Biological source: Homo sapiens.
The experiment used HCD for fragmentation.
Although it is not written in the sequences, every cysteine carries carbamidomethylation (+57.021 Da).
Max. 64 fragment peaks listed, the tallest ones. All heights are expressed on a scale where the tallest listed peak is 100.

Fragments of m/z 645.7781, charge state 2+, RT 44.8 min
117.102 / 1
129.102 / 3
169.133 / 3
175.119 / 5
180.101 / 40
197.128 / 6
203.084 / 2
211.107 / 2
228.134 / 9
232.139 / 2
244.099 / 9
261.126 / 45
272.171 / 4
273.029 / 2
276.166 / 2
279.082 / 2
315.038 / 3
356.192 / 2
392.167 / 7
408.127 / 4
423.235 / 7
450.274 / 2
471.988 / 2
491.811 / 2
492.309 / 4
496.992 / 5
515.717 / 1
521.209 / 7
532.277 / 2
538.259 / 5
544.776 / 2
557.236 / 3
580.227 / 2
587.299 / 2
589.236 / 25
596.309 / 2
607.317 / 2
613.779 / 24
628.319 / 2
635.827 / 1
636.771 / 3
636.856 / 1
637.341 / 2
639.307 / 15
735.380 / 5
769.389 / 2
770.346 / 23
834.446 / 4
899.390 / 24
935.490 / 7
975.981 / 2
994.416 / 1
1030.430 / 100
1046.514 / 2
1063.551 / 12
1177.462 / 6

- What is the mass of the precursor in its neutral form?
  1289.542 Da, i.e. (m/z − 1.00728) × 2.

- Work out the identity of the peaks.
  y1 at 175.119 | b2-CH4SO at 197.128 | b2 at 261.126 | y2 at 276.166 | internal M[+15.9949]M at 279.082 | b3 at 392.167 | internal M[+15.9949]ME at 408.127 | y3 at 423.235 | y8^2+ at 515.717 | b4 at 521.209 | y4 at 538.259 | y9-CH4SO^2+ at 557.236 | y9-H2O^2+ at 580.227 | y9^2+ at 589.236 | prec-CH4SO^2+ at 613.779 | prec-H2O^2+ at 636.771 | y5 at 639.307 | y6 at 770.346 | y7 at 899.390 | y8 at 1030.430 | y9 at 1177.462

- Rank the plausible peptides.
  * IM[+15.9949]MEMTDFTR: 0.99

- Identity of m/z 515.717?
  m/z 515.717 is labelled y8^2+, which refers to the last 8 residues (MEMTDFTR), charge 2+.

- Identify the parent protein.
  Catenin alpha-1 (CTNNA1, P35221), residues 722 to 731 (shared; other genes: 2).